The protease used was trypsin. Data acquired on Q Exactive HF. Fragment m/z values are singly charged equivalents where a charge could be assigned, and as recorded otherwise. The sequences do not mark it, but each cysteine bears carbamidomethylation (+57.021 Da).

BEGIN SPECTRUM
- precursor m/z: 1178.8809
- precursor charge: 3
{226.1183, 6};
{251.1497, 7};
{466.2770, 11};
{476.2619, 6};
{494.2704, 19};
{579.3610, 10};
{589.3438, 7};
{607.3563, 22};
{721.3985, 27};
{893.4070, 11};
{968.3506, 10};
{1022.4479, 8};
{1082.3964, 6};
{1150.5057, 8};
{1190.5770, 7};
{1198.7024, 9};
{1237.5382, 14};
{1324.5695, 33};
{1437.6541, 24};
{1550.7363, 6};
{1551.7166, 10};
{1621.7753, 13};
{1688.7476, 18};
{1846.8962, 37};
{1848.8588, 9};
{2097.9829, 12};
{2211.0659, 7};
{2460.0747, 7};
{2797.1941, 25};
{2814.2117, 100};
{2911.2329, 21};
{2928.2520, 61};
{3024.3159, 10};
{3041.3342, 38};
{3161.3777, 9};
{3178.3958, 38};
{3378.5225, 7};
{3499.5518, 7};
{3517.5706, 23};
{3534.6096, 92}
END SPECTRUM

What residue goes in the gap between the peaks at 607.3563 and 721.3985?
Between the peaks lies a gap of 114.0422, matching asparagine (N), for which the residue mass is 114.0429.

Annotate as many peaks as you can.
- b3-H2O, 226.1183
- internal-IH, 251.1497
- a5, 466.2770
- b5-H2O, 476.2619
- b5, 494.2704
- a6, 579.3610
- b6-H2O, 589.3438
- b6, 607.3563
- b7, 721.3985
- y9, 893.4070
- y10, 1022.4479
- y11, 1150.5057
- b11, 1190.5770
- y12, 1237.5382
- y13, 1324.5695
- b13, 1437.6541
- y15, 1550.7363
- y16, 1621.7753
- b15, 1688.7476
- y18, 1846.8962
- b19, 2097.9829
- b20, 2211.0659
- y23, 2460.0747
- y26-NH3, 2797.1941
- y26, 2814.2117
- y27-NH3, 2911.2329
- y27, 2928.2520
- y28-NH3, 3024.3159
- y28, 3041.3342
- y29-NH3, 3161.3777
- y29, 3178.3958
- y31, 3378.5225
- prec, 3534.6096

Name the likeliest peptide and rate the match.
GVSIHLNPQEDSCNHPQALLSSQENSSSNSAAR (0.99)

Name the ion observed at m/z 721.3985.
The peak at m/z 721.3985 is b7: the first 7 residues (GVSIHLN), charge 1+.

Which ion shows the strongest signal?
m/z: 2814.2117 | Ion: y26 | Description: the last 26 residues (PQEDSCNHPQALLSSQENSSSNSAAR), charge 1+